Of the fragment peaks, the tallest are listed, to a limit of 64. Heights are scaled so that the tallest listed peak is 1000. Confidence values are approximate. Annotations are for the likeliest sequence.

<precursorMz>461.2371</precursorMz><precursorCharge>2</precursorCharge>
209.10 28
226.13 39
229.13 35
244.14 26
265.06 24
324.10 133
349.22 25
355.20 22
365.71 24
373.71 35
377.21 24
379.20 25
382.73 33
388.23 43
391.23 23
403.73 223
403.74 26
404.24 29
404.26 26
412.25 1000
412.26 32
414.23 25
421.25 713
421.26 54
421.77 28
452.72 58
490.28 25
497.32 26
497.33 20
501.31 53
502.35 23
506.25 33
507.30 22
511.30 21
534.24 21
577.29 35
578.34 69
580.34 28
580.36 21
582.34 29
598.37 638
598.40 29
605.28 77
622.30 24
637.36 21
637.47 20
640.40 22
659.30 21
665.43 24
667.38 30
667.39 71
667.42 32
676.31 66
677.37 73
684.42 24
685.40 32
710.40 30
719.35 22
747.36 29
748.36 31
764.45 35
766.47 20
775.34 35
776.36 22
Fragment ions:
m/z 226.13: b2-H3PO4
m/z 229.13: y2-NH3
m/z 265.06: internal-S(+79.97)P
m/z 324.10: b2
m/z 388.23: y4
m/z 412.25: prec-H3PO4++
m/z 452.72: prec-NH3++
m/z 501.31: y5
m/z 506.25: a4
m/z 507.30: b5-H3PO4
m/z 534.24: b4
m/z 578.34: b6-H3PO4
m/z 598.37: y6
m/z 605.28: b5
m/z 659.30: b6-NH3
m/z 667.39: y7-H3PO4
m/z 676.31: b6
m/z 747.36: b7
Proposed peptide: RS(+79.97)PLAAAR
Assignment confidence: very high
Other candidates: none close
Modifications: phosphorylation on S2; Precursor error: +0.4 ppm; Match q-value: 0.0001; Protein match: Killer cell lectin-like receptor subfamily G member 2 (KLRG2, A4D1S0); Neutral mass: 920.460 Da

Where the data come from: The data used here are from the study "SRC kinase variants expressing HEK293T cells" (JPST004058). organism=Homo sapiens. Conditions of this sample: strain: HEK293T; material: cell lysate; extract: TiO2 phosphopeptide enrichment; genotype: GFP only (control). The protein sample was treated with trypsin for digestion.